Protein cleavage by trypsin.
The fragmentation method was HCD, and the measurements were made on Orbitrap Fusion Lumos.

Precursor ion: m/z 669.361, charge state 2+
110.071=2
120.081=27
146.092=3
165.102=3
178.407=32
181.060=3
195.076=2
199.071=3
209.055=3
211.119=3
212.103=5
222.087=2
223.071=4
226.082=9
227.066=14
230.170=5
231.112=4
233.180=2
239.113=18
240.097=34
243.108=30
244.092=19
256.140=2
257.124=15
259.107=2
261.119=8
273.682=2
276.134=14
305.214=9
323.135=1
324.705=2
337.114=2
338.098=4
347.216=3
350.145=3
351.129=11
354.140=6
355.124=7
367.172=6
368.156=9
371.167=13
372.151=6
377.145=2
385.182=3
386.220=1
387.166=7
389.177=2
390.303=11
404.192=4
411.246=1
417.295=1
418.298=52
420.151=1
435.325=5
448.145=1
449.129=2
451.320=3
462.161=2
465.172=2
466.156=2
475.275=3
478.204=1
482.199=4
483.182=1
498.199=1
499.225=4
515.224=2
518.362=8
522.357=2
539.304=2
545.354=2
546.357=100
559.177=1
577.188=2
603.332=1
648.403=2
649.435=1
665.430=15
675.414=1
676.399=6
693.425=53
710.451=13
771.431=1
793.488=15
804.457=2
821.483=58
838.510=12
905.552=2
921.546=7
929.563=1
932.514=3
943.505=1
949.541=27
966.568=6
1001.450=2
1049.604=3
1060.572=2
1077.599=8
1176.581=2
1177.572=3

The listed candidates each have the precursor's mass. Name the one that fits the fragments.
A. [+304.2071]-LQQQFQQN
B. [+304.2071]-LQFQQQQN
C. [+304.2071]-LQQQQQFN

The answer is [+304.2071]-LQFQQQQN, option B. The number of matched b and y ions is 6 for A, 8 for B and 2 for C.

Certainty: 99%
What each peak is: 261.119 (y2), 389.177 (y3), 418.298 (b1), 546.357 (b2), 693.425 (b3), 821.483 (b4), 949.541 (b5), 1077.599 (b6), 243.108 (y2-H2O), 244.092 (y2-NH3), 371.167 (y3-H2O), 372.151 (y3-NH3), 499.225 (y4-H2O), 675.414 (b3-H2O), 676.399 (b3-NH3), 804.457 (b4-NH3), 932.514 (b5-NH3), 1060.572 (b6-NH3), 390.303 (a1), 518.362 (a2), 665.430 (a3), 793.488 (a4), 921.546 (a5), 1049.604 (a6), 257.124 (internal QQ), 276.134 (internal QF), 385.182 (internal QQQ), 404.192 (internal QFQ), 120.081 (F immonium), 305.214 (tag ion)